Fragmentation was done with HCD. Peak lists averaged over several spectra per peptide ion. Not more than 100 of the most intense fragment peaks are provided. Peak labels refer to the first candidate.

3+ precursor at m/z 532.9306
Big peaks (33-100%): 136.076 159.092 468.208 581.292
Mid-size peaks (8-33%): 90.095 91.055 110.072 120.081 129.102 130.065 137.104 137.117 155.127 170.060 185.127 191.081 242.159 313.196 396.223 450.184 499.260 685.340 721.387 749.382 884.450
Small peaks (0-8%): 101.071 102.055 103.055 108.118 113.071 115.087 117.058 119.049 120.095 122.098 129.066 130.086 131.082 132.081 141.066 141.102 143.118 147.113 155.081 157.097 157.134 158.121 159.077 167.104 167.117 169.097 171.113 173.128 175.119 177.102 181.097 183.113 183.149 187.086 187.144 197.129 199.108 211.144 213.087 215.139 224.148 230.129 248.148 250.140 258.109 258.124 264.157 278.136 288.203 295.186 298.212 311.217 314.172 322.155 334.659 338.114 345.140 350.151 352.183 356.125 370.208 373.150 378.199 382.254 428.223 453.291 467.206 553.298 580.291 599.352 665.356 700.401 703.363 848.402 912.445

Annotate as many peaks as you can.
155.127 y1 +K(+8.01); 242.159 y2 +S; 313.196 y3 +A; 428.223 y4 +D; 499.260 y5 +A; 685.340 y6 +W; 848.402 y7 +Y; 468.208 b4; 581.292 b5 +L; 749.382 b7 +PA; 912.445 b8 +Y; 137.117 y1-H2O; 224.148 y2-H2O; 113.071 y2-NH3++; 295.186 y3-H2O; 334.659 y6-NH3++; 553.298 a5; 721.387 a7; 884.450 a8; 131.082 internal AS-CO; 141.066 internal AS-H2O; 141.102 internal PA-CO; 159.077 internal AS; 169.097 internal PA; 183.149 internal LP-CO; 211.144 internal LP; 230.129 internal WA-CO; 258.109 internal ADA; 258.124 internal WA; 322.155 internal YW-CO; 345.140 internal ADAS; 350.151 internal YW; 373.150 internal WAD; 102.055 imm. E; 136.076 imm. Y; 159.092 imm. W

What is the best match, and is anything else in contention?
R(+10.01)EGDLPAYWADASK(+8.01) (secure, 99%)

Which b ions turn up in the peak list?
b4, b5, b7 and b8.